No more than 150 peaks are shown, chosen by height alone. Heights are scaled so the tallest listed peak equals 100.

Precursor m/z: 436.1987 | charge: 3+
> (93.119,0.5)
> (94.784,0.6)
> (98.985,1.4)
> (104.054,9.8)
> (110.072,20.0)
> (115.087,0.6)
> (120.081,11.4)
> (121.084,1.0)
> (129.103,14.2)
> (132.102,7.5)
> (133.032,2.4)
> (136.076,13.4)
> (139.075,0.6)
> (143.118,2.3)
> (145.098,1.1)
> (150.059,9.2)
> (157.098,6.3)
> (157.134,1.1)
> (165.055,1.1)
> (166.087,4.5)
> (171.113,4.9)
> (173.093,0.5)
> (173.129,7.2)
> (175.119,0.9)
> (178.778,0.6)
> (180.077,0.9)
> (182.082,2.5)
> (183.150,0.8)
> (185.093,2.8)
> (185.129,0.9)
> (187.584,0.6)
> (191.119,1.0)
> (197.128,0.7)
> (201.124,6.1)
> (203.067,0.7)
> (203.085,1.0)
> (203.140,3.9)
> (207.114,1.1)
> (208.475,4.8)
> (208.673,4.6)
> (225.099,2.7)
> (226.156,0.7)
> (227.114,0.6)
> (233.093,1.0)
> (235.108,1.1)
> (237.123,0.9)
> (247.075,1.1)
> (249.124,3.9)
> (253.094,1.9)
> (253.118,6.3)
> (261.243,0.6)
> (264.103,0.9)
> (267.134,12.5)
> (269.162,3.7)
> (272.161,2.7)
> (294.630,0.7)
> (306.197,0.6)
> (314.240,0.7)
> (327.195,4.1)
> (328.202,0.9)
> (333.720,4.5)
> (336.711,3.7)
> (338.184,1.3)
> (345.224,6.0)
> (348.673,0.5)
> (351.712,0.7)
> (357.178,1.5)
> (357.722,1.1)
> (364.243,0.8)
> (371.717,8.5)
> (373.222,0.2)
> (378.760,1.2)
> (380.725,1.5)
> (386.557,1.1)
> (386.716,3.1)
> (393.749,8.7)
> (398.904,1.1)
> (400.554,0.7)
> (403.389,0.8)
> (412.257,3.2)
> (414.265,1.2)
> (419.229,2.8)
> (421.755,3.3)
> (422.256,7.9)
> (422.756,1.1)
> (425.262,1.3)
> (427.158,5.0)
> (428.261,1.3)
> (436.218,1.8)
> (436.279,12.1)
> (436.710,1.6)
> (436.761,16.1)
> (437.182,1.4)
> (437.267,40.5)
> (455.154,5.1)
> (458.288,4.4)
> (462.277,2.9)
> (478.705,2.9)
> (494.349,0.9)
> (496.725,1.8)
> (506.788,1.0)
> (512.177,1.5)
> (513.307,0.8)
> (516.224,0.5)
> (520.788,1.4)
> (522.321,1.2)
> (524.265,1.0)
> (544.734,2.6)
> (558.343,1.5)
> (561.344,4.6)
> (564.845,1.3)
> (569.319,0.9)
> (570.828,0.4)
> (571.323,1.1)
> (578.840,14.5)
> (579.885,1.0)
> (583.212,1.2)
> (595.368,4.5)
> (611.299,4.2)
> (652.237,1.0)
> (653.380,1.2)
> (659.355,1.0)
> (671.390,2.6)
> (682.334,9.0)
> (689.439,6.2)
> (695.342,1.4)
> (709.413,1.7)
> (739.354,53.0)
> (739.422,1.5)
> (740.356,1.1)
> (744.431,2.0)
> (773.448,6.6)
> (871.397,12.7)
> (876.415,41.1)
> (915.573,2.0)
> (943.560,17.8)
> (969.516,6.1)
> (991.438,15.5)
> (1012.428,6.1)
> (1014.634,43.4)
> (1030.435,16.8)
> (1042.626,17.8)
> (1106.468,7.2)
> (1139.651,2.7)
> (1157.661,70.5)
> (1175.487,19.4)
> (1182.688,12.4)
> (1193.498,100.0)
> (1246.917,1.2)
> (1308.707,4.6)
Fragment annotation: y1 182.082, y2 338.184, y3 524.265, y4 611.299, y5 682.334, y6 739.354, y7 876.415, y8 991.438, y9 1106.468, y10 1193.498, b2 201.124, y9-H2O²⁺ 544.734, y10-H2O 1175.487, a2 173.129, int(SDDH) 455.154, H immonium 110.072, Y immonium 136.076, y6 isotope 740.356
Ranking:
1. LSDDHGASWRY [99%]
Modifications: none | Calculated monoisotopic mass: 1305.5738 Da | Share of listed intensity explained: 34% | Cleavages seen: 10 of 10 | Taxon: Homo sapiens | Neutral mass: 1305.574 Da

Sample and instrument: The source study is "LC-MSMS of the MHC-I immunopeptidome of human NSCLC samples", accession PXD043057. The sample originates from Homo sapiens. Sample details: material: lung tumor tissue; clinical group: non-small cell lung carcinoma; extract: MHC class I immunoprecipitation (W6/32), eluted peptides. The workflow contained no protease digestion step. What were the spectra measured on? orbitrap.